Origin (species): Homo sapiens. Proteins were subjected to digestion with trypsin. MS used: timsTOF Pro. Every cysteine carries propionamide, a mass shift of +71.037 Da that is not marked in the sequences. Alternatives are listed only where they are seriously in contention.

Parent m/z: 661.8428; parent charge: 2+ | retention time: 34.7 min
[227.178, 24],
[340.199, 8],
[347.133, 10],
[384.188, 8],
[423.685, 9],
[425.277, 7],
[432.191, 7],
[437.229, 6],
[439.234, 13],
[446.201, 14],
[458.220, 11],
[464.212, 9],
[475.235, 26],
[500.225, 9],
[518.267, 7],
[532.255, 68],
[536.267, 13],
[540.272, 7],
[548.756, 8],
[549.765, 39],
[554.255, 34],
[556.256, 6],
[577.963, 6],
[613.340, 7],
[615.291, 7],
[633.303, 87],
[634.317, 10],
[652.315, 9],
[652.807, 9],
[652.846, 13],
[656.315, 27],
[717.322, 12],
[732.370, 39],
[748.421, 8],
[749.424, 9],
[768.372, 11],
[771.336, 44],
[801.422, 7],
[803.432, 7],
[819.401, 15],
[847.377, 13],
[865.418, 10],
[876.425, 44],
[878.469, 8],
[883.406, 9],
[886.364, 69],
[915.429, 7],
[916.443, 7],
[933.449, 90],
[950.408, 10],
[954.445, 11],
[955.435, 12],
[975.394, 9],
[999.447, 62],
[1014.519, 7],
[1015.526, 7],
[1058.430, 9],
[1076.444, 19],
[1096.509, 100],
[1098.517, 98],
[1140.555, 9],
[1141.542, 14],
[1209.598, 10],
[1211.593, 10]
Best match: IIYGGSVTGAT(-18.01)CK
Confidence: 85%
Monoisotopic mass: 1321.6700 Da | Mass error: +0.8 ppm | Intensity explained: 42% | Backbone bonds with an ion: 9 of 12 | Measured neutral mass: 1321.671 Da | Stretches of unproven order: A10-K13
Matched peaks:
475.24	y4
532.26	y5
633.30	y6
732.37	y7
819.40	y8
876.43	y9
933.45	y10
1096.51	y11
548.76	y11++
1209.60	y12
227.18	b2
615.29	y6-H2O
915.43	y10-H2O
458.22	y10-H2O++
652.85	p-H2O++